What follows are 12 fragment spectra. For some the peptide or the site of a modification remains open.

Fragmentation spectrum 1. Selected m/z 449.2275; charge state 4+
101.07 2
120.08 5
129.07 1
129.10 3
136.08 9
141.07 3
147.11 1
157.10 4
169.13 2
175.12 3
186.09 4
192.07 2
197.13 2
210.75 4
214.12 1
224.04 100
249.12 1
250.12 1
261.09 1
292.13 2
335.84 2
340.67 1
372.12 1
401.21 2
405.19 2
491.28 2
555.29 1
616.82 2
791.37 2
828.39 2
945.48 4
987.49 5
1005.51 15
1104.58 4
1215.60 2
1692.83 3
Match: VGGANYQVPVEVRPER with an aluminium ion in place of three protons (+23.958 Da) (unlocalised) [90%]
Taxon: Bacillus subtilis
Neutral mass: 1792.881 Da
Ions assigned:
- 101.07: Q immonium
- 129.10: a2
- 136.08: Y immonium
- 157.10: b2
- 175.12: y1
- 186.09: int. GGA
- 214.12: b3
- 335.84: y8+++
- 401.21: y3
- 405.19: y6++
- 616.82: y10++
- 791.37: y6-H2O
- 987.49: y8-H2O
- 1005.51: y8
- 1104.58: y9
- 1215.60: y10-NH3

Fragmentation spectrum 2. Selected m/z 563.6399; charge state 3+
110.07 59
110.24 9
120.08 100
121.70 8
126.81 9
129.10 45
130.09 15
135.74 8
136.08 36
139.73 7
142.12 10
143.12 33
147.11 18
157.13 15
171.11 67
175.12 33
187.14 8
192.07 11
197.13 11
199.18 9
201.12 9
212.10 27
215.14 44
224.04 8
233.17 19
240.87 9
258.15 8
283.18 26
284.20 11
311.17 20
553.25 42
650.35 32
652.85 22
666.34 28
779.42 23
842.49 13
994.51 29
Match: VALTPGGVSQLISN[Ammonia-loss]GHR [70%]
Neutral mass: 1687.898 Da
Ions assigned:
- 110.07: H immonium
- 143.12: a2
- 171.11: b2
- 175.12: y1
- 212.10: int. PGG
- 284.20: b3
- 311.17: int. PGGV
- 553.25: y5
- 652.85: y13++
- 666.34: y6
- 779.42: y7
- 994.51: y9

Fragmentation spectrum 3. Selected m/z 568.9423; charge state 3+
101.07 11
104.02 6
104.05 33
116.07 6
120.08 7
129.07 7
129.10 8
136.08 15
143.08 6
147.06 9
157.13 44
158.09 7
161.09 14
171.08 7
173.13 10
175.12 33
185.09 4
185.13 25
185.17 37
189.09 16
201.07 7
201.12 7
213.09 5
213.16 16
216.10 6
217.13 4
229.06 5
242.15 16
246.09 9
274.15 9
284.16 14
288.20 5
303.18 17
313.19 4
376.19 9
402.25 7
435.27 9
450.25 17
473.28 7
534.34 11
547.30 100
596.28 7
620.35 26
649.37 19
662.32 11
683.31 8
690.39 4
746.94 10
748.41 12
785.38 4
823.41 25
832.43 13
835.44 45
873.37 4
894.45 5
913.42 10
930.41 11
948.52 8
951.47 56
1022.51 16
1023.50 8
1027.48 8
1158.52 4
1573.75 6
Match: MNQLRDN[Deamidated]GIDPFGAR [95%]
Taxon: Bacillus subtilis
Neutral mass: 1703.805 Da
Ions assigned:
- 101.07: Q immonium
- 104.05: M immonium
- 120.08: F immonium
- 158.09: y1-NH3
- 175.12: y1
- 229.06: b2-NH3
- 246.09: b2
- 274.15: y5++
- 303.18: y3
- 450.25: y4
- 547.30: y5
- 662.32: y6
- 832.43: y8
- 930.41: b8
- 1158.52: b10

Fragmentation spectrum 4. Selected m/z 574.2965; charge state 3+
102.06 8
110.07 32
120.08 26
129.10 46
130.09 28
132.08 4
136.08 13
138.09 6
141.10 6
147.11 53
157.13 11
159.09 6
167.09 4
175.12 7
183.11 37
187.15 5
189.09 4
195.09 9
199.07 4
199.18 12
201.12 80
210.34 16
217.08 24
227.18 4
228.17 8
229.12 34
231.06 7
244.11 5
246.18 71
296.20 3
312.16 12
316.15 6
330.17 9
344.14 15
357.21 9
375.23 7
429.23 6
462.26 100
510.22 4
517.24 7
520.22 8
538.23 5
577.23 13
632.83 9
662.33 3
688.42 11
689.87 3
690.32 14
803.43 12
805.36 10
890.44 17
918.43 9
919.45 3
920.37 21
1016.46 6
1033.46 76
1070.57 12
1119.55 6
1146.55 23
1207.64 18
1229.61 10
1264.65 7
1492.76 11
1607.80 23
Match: LDDIGHN[Ammonia-loss]GLDLISEVK [70%]
Neutral mass: 1719.868 Da
Ions assigned:
- 102.06: E immonium
- 110.07: H immonium
- 129.10: y1-H2O
- 130.09: y1-NH3
- 147.11: y1
- 167.09: int. GH-CO
- 189.09: int. SE-CO
- 195.09: int. GH
- 199.07: int. SE-H2O
- 199.18: int. LI-CO
- 201.12: a2
- 217.08: int. SE
- 227.18: int. LI
- 228.17: y2-H2O
- 229.12: b2
- 231.06: int. DD
- 246.18: y2
- 312.16: int. ISE-H2O
- 316.15: a3
- 330.17: int. ISE
- 344.14: b3
- 357.21: y3-H2O
- 375.23: y3
- 429.23: int. DLIS
- 462.26: y4
- 517.24: b10++
- 632.83: y12++
- 688.42: y6
- 890.44: a9
- 918.43: b9
- 1033.46: b10
- 1070.57: y10
- 1146.55: b11
- 1207.64: y11
- 1264.65: y12
- 1492.76: y14
- 1607.80: y15

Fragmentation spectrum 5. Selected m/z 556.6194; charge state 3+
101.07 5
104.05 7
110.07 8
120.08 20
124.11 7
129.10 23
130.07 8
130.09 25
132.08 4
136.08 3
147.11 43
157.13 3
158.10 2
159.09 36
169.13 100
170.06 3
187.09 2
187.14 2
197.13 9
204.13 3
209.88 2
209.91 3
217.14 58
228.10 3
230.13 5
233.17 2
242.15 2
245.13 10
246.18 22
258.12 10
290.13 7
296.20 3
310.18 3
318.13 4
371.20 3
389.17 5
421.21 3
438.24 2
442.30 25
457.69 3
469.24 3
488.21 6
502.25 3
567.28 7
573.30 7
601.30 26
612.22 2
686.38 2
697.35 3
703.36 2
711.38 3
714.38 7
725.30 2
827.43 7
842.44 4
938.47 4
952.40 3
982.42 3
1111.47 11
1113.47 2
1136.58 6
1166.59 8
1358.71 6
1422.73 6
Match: LMWALGQSSDLPVVK with an aluminium ion in place of three protons (+23.958 Da) (unlocalised) [40%]
Neutral mass: 1666.836 Da
Ions assigned:
- 101.07: Q immonium
- 104.05: M immonium
- 129.10: y1-H2O
- 130.09: y1-NH3
- 147.11: y1
- 159.09: W immonium
- 217.14: a2
- 242.15: int. ALG
- 245.13: b2
- 246.18: y2
- 296.20: int. PVV
- 389.17: int. MWA
- 442.30: y4
- 502.25: b4
- 703.36: y13-H2O++
- 1113.47: b10
- 1166.59: y11

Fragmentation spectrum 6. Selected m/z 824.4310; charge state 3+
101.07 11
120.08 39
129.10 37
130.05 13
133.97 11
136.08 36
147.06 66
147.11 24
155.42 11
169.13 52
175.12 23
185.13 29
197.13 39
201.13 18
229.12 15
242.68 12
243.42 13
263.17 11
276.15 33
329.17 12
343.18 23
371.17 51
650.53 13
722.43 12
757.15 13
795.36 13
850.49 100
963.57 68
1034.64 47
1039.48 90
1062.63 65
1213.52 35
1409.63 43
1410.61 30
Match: IGIRPGQQIVPVC[+71.0371]PFTTMAN[+0.9840]EK [85%]
Taxon: Bacillus subtilis
Neutral mass: 2470.271 Da
Ions assigned:
- 101.07: Q immonium
- 120.08: F immonium
- 129.10: y1-H2O
- 147.11: y1
- 169.13: int. VP-CO
- 197.13: int. VP
- 276.15: y2
- 371.17: int. PVC[+71.0371]
- 722.43: b7
- 795.36: y7
- 850.49: b8
- 963.57: b9
- 1034.64: a10
- 1039.48: y9
- 1062.63: b10
- 1213.52: y10
- 1409.63: y12

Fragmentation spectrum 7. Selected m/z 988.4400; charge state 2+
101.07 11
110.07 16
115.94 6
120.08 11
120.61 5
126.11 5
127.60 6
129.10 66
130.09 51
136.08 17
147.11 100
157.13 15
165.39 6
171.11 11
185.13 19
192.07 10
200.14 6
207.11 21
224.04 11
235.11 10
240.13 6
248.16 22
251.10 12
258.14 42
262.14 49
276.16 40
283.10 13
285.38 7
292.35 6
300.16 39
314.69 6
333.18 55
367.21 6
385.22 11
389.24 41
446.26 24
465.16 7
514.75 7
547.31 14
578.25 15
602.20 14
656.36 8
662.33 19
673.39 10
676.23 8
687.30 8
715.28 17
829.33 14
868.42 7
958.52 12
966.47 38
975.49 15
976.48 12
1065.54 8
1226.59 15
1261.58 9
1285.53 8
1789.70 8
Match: LADYDINDEQLDTIADK with an aluminium ion in place of three protons (+23.958 Da); the site is not settled [90%]
Taxon: Bacillus subtilis
Neutral mass: 1974.865 Da
Ions assigned:
- 101.07: Q immonium
- 129.10: y1-H2O
- 130.09: y1-NH3
- 136.08: Y immonium
- 147.11: y1
- 157.13: a2
- 185.13: b2
- 262.14: y2
- 300.16: b3
- 333.18: y3
- 446.26: y4
- 547.31: y5
- 602.20: b5
- 662.33: y6
- 687.30: a6
- 715.28: b6
- 829.33: b7
- 1261.58: y11

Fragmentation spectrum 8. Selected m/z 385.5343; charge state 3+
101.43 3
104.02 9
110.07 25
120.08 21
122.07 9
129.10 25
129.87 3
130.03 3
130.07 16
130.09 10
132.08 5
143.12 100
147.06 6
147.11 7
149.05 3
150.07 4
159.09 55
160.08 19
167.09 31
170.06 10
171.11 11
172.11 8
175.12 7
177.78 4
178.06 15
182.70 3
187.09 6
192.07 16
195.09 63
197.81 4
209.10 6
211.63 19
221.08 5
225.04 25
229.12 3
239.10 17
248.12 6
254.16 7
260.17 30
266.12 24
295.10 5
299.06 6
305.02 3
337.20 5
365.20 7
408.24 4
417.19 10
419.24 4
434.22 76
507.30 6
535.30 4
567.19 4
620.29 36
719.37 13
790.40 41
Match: GLGHAVWC[+71.0371]AR[+14.0157] [35%]
Neutral mass: 1153.581 Da
Ions assigned:
- 110.07: H immonium
- 143.12: a2
- 159.09: W immonium
- 167.09: int. GH-CO
- 171.11: b2
- 172.11: y1-NH3
- 195.09: int. GH
- 209.10: int. HA
- 260.17: y2
- 266.12: int. GHA
- 337.20: a4
- 365.20: b4
- 417.19: y3-NH3
- 434.22: y3
- 507.30: a6
- 535.30: b6
- 620.29: y4
- 719.37: y5
- 790.40: y6

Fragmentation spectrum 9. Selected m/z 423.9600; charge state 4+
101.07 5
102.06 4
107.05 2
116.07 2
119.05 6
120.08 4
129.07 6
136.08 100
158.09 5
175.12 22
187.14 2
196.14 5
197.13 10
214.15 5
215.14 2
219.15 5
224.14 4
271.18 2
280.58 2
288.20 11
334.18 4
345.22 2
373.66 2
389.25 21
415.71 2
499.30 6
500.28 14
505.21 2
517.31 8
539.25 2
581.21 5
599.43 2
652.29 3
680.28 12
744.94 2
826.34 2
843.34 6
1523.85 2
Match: QIEADVYYGIQTLR + an aluminium ion in place of three protons (+23.958 Da) (site open) [90%]
Taxon: Bacillus subtilis
Neutral mass: 1691.811 Da
Ions assigned:
- 101.07: a1
- 136.08: Y immonium
- 158.09: y1-NH3
- 175.12: y1
- 187.14: int. TL-CO
- 197.13: int. TL-H2O
- 214.15: a2
- 215.14: int. TL
- 224.14: b2-H2O
- 271.18: y2-NH3
- 288.20: y2
- 334.18: int. YGI
- 389.25: y3
- 499.30: y4-H2O
- 500.28: y4-NH3
- 517.31: y4
- 581.21: b5
- 652.29: a6
- 680.28: b6
- 843.34: b7

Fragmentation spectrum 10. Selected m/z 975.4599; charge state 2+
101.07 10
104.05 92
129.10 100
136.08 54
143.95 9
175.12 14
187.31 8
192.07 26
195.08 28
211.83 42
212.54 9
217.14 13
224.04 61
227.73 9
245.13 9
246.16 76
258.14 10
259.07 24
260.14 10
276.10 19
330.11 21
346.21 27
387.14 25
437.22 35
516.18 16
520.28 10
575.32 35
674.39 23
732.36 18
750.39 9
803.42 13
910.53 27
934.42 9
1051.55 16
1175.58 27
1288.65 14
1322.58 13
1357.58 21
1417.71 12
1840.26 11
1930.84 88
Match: QM[Oxidation]AGEEITQE[Methyl]EVTQAQK [85%]
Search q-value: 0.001
Taxon: Bacillus subtilis
Neutral mass: 1948.905 Da
Ions assigned:
- 101.07: a1
- 104.05: M immonium
- 129.10: y1-H2O
- 258.14: y2-NH3
- 259.07: b2-NH3
- 276.10: b2
- 330.11: b3-NH3
- 346.21: y3
- 387.14: b4-NH3
- 516.18: b5-NH3
- 575.32: y5
- 803.42: y7
- 1175.58: y10
- 1288.65: y11
- 1357.58: b12-H2O
- 1417.71: y12

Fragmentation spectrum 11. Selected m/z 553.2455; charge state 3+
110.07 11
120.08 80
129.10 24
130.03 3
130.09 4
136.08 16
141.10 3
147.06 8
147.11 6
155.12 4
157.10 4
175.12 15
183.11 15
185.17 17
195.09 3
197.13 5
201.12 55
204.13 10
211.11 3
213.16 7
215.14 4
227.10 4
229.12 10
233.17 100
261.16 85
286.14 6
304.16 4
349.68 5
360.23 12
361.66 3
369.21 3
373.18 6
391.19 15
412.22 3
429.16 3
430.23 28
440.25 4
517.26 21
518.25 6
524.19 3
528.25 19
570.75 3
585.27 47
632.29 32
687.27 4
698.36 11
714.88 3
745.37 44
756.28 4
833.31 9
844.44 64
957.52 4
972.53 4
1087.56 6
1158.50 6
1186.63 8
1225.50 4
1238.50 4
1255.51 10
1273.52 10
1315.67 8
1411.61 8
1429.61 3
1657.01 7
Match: DLGVDYC[Propionamide]VIGHSER and an aluminium ion in place of three protons (+23.958 Da), position not fixed by the fragments [40%]
Neutral mass: 1656.715 Da
Ions assigned:
- 110.07: H immonium
- 136.08: Y immonium
- 175.12: y1
- 201.12: a2
- 211.11: b2-H2O
- 229.12: b2
- 286.14: b3
- 304.16: y2
- 349.68: y6++
- 373.18: y3-H2O
- 391.19: y3
- 524.19: b5
- 528.25: y4
- 585.27: y5
- 687.27: b6
- 698.36: y6
- 1255.51: y10-H2O
- 1273.52: y10
- 1411.61: y12-H2O
- 1429.61: y12

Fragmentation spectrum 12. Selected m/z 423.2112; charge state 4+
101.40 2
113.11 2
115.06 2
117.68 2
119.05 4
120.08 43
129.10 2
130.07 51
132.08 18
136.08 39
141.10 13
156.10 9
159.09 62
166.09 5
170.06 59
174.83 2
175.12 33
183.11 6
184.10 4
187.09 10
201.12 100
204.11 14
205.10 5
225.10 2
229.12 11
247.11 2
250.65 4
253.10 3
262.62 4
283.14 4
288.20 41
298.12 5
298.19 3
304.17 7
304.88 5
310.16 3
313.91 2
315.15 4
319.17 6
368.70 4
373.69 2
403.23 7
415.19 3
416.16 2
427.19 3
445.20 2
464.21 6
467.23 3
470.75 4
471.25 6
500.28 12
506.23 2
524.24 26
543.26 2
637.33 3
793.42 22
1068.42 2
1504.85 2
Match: DIWQYFTVLPDIR with an aluminium ion in place of three protons (+23.958 Da); the site is not settled [90%]
Taxon: Bacillus subtilis
Neutral mass: 1688.816 Da
Ions assigned:
- 120.08: F immonium
- 136.08: Y immonium
- 159.09: W immonium
- 175.12: y1
- 201.12: a2
- 229.12: b2
- 262.62: y4++
- 288.20: y2
- 310.16: y5-H2O++
- 315.15: int. WQ
- 319.17: y5++
- 368.70: y6++
- 415.19: b3
- 427.19: y3
- 506.23: y4-H2O
- 524.24: y4
- 543.26: b4
- 637.33: y5

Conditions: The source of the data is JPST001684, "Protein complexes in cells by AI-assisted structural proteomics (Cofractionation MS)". The sample under study is from Bacillus subtilis subsp. subtilis str. 168. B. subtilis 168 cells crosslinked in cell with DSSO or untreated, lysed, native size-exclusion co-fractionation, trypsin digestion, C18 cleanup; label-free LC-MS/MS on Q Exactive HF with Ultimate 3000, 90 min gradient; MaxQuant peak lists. The protease used was trypsin.